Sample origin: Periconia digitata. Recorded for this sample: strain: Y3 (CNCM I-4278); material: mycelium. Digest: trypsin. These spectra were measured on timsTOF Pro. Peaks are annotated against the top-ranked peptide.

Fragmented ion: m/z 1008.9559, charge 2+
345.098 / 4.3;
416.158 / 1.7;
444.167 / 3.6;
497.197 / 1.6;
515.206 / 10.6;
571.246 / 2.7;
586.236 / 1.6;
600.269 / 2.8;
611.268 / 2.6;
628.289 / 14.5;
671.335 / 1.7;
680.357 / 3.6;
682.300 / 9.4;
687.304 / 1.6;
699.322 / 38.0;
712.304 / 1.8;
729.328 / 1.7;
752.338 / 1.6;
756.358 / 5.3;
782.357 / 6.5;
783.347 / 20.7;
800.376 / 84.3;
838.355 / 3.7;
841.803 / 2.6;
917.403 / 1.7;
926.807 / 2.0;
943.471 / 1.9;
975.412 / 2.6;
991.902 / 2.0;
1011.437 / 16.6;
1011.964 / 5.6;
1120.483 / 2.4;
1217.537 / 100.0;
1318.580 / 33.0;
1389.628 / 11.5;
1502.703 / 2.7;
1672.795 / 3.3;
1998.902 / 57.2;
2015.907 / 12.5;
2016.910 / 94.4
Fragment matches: 838.36 y6 | 1120.48 y9 | 1217.54 y10 | 1318.58 y11 | 1389.63 y12 | 1502.70 y13 | 1672.80 y15 | 345.10 b3 | 444.17 b4 | 515.21 b5 | 628.29 b6 | 699.32 b7 | 800.38 b8 | 600.27 y10-H2O++ | 497.20 b5-H2O | 611.27 b6-NH3 | 682.30 b7-NH3 | 782.36 b8-H2O | 783.35 b8-NH3 | 671.34 a7 | 2016.91 precursor
Top candidate: DNDVALATPPANEEFEER - highly likely, 90%
Mods: none
Calculated mass: 2015.9072 Da
Precursor mass error: -4.9 ppm
Bonds covered: 8 of 17
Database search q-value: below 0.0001
Taxon: Periconia digitata